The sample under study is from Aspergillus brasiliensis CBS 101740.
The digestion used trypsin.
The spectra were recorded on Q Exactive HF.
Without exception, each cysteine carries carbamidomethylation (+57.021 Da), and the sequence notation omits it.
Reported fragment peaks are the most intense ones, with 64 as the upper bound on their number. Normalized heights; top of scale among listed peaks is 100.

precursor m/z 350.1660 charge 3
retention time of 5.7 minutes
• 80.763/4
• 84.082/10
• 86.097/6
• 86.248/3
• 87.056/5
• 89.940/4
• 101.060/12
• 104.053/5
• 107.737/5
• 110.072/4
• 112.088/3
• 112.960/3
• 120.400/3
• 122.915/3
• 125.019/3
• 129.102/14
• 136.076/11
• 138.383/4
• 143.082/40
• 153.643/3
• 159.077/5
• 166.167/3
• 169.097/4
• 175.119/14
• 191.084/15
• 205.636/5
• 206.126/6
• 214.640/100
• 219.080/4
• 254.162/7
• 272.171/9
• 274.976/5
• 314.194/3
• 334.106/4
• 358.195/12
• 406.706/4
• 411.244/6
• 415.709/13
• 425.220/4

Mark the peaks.
immonium M = 104.053; immonium R-NH3 = 112.088; y_1 = 175.119; a_2 = 191.084; y_3-NH3^2+ = 206.126; y_3^2+ = 214.640; b_2 = 219.080; int. PR = 254.162; y_2-NH3 = 314.194; b_3 = 334.106; y_6^2+ = 358.195; y_7-H2O^2+ = 406.706; y_3-NH3 = 411.244; y_7^2+ = 415.709

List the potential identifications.
SMDATDPRR
Probability correct: 95%

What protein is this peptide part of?
Nephrocystin 3-like N-terminal domain-containing protein (ASPBRDRAFT_162737, A0A1L9U5M6), residues 909 to 917.